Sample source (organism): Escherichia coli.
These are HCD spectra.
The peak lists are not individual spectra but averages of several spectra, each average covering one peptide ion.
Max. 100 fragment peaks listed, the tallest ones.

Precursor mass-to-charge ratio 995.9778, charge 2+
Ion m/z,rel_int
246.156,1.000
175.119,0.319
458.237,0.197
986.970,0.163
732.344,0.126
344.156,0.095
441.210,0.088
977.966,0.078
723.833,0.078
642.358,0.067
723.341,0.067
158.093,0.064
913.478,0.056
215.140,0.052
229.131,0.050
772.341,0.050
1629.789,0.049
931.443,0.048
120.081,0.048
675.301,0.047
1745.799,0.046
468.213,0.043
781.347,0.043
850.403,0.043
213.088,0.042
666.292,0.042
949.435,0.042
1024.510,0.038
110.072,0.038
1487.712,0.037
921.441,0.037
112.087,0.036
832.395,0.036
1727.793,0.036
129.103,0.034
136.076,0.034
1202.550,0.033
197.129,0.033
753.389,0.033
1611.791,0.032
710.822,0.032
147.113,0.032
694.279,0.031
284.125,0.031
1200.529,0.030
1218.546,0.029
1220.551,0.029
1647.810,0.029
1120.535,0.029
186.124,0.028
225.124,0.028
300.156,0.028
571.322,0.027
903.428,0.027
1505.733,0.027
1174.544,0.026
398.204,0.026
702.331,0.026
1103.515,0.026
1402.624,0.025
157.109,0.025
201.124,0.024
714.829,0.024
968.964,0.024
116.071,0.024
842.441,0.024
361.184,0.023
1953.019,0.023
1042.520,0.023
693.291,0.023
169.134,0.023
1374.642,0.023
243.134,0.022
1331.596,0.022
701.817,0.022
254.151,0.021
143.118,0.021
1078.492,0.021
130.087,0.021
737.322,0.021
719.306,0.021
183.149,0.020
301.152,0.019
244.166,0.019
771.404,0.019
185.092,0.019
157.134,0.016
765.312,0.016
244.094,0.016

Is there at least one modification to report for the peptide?
Yes, specifically a potassium ion in place of a proton on D5.

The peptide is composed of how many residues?
Residue count: 19.

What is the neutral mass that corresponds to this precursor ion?
That works out to 1989.941 Da: (m/z − 1.00728) × 2.

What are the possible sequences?
ELGLDQAIAEAAEAIPDAR and a potassium ion in place of a proton (+37.956 Da), position not fixed by the fragments (prob. 99%)

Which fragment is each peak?
175.12: y1+, 246.16: y2+, 361.18: y3+, 458.24: y4+, 571.32: y5+, 642.36: y6+, 771.40: y7+, 842.44: y8+, 913.48: y9+, 1042.52: y10+, 931.44: y18++, 243.13: b2+, 300.16: b3+, 694.28: b6+, 765.31: b7+, 949.44: b9+, 1078.49: b10+, 1220.55: b12+, 1745.80: b17+, 157.11: y1-H2O+, 158.09: y1-NH3+, 229.13: y2-NH3+, 344.16: y3-NH3+, 441.21: y4-NH3+, 753.39: y7-H2O+, 1024.51: y10-H2O+, 781.35: y15-NH3++, 225.12: b2-H2O+, 1202.55: b12-H2O+, 1331.60: b13-H2O+, 1402.62: b14-H2O+, 1727.79: b17-H2O+, 215.14: a2+, 666.29: a6+, 737.32: a7+, 921.44: a9+, 986.97: p-H2O++, 185.09: int(PD-CO), 213.09: int(PD), 284.13: int(PDA), 112.09: immonium R-NH3